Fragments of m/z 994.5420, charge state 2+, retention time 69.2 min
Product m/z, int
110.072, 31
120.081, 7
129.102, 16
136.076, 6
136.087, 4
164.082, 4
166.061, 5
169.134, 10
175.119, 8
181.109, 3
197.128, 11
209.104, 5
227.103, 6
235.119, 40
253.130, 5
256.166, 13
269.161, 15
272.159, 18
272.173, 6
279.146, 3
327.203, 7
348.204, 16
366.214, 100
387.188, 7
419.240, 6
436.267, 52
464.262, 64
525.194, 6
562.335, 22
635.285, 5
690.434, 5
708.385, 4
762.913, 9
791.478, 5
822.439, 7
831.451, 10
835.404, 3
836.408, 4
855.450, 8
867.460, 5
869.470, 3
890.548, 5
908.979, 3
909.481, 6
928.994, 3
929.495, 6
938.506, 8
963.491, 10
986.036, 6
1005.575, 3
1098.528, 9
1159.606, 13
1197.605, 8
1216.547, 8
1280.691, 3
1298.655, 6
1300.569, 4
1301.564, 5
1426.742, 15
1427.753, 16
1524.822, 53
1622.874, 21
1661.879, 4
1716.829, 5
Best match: AALAHPFFQDVTKPVPHL
Reliability: secure
Chemical formula: C95H142N24O23
Calculated monoisotopic mass: 1987.0680 Da
Protein match: Cyclin-dependent kinase 2 (CDK2, P24941)
Location: 279-296
Neutral mass: 1987.069 Da
Assigned peaks: 110.072 [imm H] | 120.081 [imm F] | 169.134 [int(PV-CO)] | 181.109 [int(AH-CO)] | 197.128 [int(PV)] | 209.104 [int(AH)] | 235.119 [int(HP)] | 256.166 [b3] | 269.161 [y2] | 327.203 [b4] | 348.204 [y3-H2O] | 366.214 [y3] | 419.240 [int(LAHP)] | 436.267 [a5] | 464.262 [b5] | 562.335 [y5] | 635.285 [int(PFFQD)] | 690.434 [y6] | 708.385 [b7] | 762.913 [y13(2+)] | 791.478 [y7] | 822.439 [y14-H2O(2+)] | 831.451 [y14(2+)] | 855.450 [b8] | 890.548 [y8] | 928.994 [b17(2+)] | 986.036 [precursor-NH3(2+)] | 1005.575 [y9] | 1098.528 [b10] | 1197.605 [b11] | 1280.691 [y11] | 1298.655 [b12] | 1426.742 [b13] | 1427.753 [b13 M+1] | 1524.822 [y13] | 1622.874 [b15] | 1661.879 [y14]

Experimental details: Species: Homo sapiens. Recorded for this sample: material: kidney tissue; method: LC-MS/MS, Q Exactive HF. Ion dissociation was performed by HCD.